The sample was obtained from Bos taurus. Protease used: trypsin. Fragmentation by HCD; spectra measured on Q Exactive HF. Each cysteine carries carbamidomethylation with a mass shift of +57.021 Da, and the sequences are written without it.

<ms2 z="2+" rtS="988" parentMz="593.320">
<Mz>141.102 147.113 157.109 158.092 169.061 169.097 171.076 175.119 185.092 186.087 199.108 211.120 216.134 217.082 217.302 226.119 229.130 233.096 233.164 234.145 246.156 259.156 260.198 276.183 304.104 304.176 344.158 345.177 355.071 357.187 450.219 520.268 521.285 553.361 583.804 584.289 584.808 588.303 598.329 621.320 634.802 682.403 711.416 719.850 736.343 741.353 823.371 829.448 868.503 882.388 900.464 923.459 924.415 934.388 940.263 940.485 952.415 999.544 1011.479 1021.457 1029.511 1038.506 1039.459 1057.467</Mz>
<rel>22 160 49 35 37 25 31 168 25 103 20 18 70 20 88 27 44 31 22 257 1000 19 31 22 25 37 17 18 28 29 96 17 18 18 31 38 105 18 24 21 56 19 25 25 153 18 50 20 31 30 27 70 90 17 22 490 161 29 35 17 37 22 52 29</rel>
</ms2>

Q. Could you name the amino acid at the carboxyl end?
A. Arginine, written R.

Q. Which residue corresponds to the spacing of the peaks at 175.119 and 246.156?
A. The spacing comes out at 71.037. That corresponds to alanine (A), residue mass 71.037.

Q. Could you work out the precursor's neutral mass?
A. That works out to 1184.625 Da: (m/z − 1.00728) × 2.

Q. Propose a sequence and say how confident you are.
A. {"RAEQLLNDAR": 0.99}

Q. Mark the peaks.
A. 246.156 = y2, 940.485 = b8, 175.119 = y1, 584.808 = p-NH3²⁺, 923.459 = b8-NH3, 157.109 = y1-H2O, 229.130 = y2-NH3, 158.092 = y1-NH3, 357.187 = b3, 711.416 = b6, 598.329 = b5, 829.448 = y7, 211.120 = b2-NH3, 588.303 = y5, 344.158 = y3-NH3
Further peaks fit a co-eluting peptide: RFPGYDSESK [z=2] - 147.113 = y1, 234.145 = y2, 304.176 = b2, 450.219 = y4, 736.343 = b6, 823.371 = b7, 882.388 = y8, 952.415 = b8